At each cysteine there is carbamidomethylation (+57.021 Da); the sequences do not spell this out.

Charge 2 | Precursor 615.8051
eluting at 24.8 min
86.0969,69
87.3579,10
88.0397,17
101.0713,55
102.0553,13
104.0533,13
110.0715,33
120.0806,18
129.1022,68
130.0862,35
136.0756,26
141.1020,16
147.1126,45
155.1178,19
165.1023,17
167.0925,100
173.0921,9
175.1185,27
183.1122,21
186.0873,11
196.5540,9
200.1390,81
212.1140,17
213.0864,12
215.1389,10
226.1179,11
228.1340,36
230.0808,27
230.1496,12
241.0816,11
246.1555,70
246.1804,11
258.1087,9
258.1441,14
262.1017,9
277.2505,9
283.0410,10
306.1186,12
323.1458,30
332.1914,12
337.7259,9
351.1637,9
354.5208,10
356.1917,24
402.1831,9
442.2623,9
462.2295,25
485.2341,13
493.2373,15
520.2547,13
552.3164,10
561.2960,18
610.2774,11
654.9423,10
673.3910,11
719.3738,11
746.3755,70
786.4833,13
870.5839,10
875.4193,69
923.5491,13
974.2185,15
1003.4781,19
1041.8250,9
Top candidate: NLQEGQVTDAR
Est. probability: 0.99
PTMs: none
Mass error: -3.6 ppm
Backbone bonds with an ion: 7 of 10
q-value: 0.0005
Protein match: CCR4-NOT transcription complex subunit 9 (CNOT9, A0A671U5S4)
Species: Sparus aurata
Observed mass: 1229.596 Da
Order not shown by the fragments: N1-L2, G5-Q6, T8-D9
Ions assigned: 86.10 -> imm L/I, 88.04 -> imm D, 101.07 -> imm Q, 102.06 -> imm E, 175.12 -> y1, 200.14 -> a2, 228.13 -> b2, 246.16 -> y2, 356.19 -> b3, 462.23 -> y4, 485.23 -> b4, 493.24 -> y9-H2O(2+), 561.30 -> y5, 746.38 -> y7, 875.42 -> y8, 1003.48 -> y9

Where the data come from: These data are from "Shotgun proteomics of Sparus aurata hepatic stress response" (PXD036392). Sample species: Sparus aurata. Recorded for this sample: material: liver; trial: overcrowding; time: 54 days. The sample was digested using trypsin. The peptides were measured on Q Exactive.